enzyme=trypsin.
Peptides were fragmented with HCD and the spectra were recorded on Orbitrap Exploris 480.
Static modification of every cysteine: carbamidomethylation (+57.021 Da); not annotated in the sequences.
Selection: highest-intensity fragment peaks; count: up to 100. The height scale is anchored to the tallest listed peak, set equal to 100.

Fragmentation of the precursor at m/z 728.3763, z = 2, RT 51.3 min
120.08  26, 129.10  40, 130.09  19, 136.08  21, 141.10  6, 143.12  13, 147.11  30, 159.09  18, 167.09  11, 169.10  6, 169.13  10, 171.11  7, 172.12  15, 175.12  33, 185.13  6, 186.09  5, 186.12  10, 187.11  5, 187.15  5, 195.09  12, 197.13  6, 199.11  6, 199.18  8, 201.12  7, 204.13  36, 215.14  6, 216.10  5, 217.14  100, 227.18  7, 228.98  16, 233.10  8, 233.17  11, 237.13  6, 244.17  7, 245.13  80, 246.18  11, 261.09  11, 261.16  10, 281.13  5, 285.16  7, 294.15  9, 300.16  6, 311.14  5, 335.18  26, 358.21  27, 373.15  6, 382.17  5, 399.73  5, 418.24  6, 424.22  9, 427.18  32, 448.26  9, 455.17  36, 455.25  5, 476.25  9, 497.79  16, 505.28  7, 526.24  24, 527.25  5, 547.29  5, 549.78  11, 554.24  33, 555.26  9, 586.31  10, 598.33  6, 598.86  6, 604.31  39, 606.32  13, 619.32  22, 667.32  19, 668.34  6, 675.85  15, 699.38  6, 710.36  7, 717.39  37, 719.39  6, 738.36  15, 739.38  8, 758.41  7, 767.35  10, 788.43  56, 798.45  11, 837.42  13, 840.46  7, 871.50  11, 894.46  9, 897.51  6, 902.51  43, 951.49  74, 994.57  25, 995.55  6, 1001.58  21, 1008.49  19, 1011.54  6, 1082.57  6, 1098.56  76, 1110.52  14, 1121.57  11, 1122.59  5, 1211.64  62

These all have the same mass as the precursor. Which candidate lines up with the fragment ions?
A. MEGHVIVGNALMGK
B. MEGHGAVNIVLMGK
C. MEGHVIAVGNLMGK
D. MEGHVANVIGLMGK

(C)

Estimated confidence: firm
Matched peaks: y9 at 902.51, y1-H2O at 129.10, b4 at 455.17, y2 at 204.13, b5 at 554.24, a4 at 427.18, y1 at 147.11, y3 at 335.18, a5 at 526.24, y6 at 619.32, y10 at 1001.58, y1-NH3 at 130.09, b6 at 667.32, b10 at 1008.49, b7 at 738.36, b8 at 837.42, b11 at 1121.57, b2 at 261.09, y2-H2O at 186.12, internal GHV at 294.15, b9 at 894.46, y4 at 448.26, a2 at 233.10, internal GNL at 285.16, y12(2+) at 598.33, y2-NH3 at 187.11